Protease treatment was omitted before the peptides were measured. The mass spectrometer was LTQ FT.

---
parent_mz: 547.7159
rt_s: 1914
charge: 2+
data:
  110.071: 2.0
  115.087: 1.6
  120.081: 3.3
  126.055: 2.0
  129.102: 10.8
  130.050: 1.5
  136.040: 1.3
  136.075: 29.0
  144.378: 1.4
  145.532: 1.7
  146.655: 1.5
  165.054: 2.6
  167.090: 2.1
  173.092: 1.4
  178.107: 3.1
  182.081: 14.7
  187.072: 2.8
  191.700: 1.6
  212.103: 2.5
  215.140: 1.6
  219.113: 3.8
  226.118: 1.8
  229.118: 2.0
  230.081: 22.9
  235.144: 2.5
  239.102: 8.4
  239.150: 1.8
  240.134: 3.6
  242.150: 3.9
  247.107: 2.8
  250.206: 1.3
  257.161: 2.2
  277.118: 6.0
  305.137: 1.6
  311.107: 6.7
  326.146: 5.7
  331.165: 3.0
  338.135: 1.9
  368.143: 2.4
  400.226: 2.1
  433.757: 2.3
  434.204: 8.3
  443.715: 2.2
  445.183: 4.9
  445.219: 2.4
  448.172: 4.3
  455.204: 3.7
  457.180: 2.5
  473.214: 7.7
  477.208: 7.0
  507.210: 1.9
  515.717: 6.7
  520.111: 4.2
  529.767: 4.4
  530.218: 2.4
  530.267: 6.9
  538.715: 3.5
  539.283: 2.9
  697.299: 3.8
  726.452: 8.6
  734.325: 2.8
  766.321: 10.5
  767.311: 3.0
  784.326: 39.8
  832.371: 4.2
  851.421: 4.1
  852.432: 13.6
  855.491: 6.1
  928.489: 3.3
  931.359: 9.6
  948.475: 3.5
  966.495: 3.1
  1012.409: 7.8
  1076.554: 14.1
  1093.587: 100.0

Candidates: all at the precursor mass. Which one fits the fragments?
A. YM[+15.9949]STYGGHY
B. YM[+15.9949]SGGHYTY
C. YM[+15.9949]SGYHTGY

C

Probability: 99%
Annotation: y1 at 182.08 | y2 at 239.10 | y4 at 477.21 | y6 at 697.30 | y7 at 784.33 | y8 at 931.36 | b2 at 311.11 | b8^2 at 457.18 | y7-H2O at 766.32 | b2-CH4SO at 247.11 | b8-H2O^2 at 448.17 | precursor-CH4SO^2 at 515.72 | precursor-H2O^2 at 538.72 | internal SGYH at 445.18 | imm(H) at 110.07 | imm(Y) at 136.08